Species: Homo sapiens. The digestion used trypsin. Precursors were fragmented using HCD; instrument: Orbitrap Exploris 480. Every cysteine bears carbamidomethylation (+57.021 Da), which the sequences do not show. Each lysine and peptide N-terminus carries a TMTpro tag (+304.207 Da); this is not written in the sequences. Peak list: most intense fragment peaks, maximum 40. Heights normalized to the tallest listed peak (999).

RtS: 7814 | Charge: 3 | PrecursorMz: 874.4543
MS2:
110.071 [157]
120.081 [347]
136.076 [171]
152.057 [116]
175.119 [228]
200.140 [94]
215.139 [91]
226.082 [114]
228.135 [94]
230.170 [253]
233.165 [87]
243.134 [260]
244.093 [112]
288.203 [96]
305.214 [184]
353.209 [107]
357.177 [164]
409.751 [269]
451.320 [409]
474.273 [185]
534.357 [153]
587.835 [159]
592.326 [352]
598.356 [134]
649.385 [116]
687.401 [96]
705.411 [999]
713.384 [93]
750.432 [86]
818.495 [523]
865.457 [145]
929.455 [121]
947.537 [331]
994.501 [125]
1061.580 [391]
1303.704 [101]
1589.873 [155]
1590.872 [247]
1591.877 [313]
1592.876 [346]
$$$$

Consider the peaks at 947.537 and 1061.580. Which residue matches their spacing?
The gap comes to 114.043. The residue that fits is asparagine (N), residue mass 114.043.

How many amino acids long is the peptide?
It contains 17 residues.

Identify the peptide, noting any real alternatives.
GETILENIEFLEDTDM(+15.99)K
How sure: 99%
Close rivals: -

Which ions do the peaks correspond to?
- 451.320: y1 +K
- 598.356: y2 +M(+15.99)
- 713.384: y3 +D
- 929.455: y5 +DT
- 592.326: b3 +GET
- 705.411: b4 +I
- 818.495: b5 +L
- 947.537: b6 +E
- 1061.580: b7 +N
- 1303.704: b9 +IE
- 534.357: y2-CH4SO
- 649.385: y3-CH4SO
- 750.432: y4-CH4SO
- 865.457: y5-CH4SO
- 994.501: y6-CH4SO
- 687.401: b4-H2O
- 200.140: internal NI-CO
- 215.139: internal TI
- 226.082: internal EN-H2O
- 228.135: internal NI
- 243.134: internal LE
- 244.093: internal EN
- 357.177: internal LEN
- 120.081: imm(F)
- 305.214: cleaved tag